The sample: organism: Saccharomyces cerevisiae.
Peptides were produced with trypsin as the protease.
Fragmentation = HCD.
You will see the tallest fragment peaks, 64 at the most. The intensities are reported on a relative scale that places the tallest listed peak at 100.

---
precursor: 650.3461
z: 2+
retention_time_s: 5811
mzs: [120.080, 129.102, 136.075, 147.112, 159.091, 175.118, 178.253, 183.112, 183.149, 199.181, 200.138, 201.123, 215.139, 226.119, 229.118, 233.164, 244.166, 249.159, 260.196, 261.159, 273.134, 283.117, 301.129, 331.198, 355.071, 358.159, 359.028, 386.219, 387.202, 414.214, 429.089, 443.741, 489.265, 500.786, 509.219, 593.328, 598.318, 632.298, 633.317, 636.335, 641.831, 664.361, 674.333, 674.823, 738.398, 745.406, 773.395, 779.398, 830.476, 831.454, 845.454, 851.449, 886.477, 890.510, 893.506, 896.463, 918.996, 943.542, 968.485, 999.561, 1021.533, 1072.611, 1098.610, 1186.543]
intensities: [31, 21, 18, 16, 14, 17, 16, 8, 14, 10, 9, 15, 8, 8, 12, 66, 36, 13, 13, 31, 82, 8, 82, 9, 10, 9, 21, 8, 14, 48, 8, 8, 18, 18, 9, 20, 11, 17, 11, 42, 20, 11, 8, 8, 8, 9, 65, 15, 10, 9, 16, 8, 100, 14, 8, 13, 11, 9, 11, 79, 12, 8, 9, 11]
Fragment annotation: immonium F (120.08); y1-H2O (129.10); y1 (147.11); immonium W (159.09); y2 (244.17); a2 (273.13); b2-H2O (283.12); b2 (301.13); y3 (331.20); a3 (386.22); y7²⁺ (387.20); b3 (414.21); y8²⁺ (443.74); y5 (489.27); y10²⁺ (593.33); y6 (636.34); p-NH3²⁺ (641.83); b5 (664.36); y7 (773.40); y8 (886.48); y9 (999.56)
Interpretation: NWILHFGTSPK
Probability correct: 99%
Modified residues: none
Monoisotopic mass: 1298.6772 Da
Observed mass: 1298.678 Da
Peptide ends: one end was not made by the enzyme